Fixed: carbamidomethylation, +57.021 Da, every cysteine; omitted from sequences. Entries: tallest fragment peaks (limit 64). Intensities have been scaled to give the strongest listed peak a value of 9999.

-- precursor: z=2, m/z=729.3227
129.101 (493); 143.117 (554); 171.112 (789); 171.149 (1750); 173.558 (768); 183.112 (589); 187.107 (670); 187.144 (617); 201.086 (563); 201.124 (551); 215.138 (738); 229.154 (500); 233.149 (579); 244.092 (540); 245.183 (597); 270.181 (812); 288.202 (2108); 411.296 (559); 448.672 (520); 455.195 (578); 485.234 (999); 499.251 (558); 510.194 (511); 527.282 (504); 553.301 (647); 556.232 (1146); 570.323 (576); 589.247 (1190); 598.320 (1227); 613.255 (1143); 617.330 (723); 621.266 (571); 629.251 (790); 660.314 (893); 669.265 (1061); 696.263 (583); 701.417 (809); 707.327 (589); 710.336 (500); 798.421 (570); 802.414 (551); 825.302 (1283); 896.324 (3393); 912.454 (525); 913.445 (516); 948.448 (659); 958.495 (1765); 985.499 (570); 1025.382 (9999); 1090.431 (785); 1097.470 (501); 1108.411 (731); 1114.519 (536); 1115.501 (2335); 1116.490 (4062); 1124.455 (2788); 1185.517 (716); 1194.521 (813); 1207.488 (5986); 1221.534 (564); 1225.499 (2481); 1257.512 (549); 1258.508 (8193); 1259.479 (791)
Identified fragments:
| m/z | ion |
|---|---|
| 233.149 | y2 +IT |
| 948.448 | y9 |
| 244.092 | b3 +GGE |
| 510.194 | b5 +HE |
| 696.263 | b7 +GE |
| 825.302 | b8 +E |
| 896.324 | b9 +A |
| 448.672 | b9^2+ |
| 1025.382 | b10 +E |
| 1124.455 | b11 +V |
| 1225.499 | b12 +T |
| 613.255 | b12^2+ |
| 215.138 | y2-H2O |
| 1207.488 | b12-H2O |
Peptide call: GGEHEGEEAEVTIT
Confidence: 0.75
Other candidates: GGEHEGEEAEVTLT, probability 0.25
Mass alone cannot separate the I and L versions.

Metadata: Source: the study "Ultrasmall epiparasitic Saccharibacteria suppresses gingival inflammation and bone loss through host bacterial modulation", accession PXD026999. The sample comes from Schaalia odontolytica. The study asks how association with the ultrasmall epibiont Saccharibacteria (TM7) changes its host bacterium Schaalia odontolytica XH001 and its ability to induce periodontal inflammation. Cell wall proteomes of XH001 cultures with and without the TM7 epibiont (5 biological replicates each) were compared by nanoLC-MS/MS. The sample: material: cell wall; medium: brain heart infusion (BHI) broth; time: 24 h growth; extract: mutanolysin-released cell wall proteins. The proteins underwent trypsin digestion. Spectra from Orbitrap Fusion.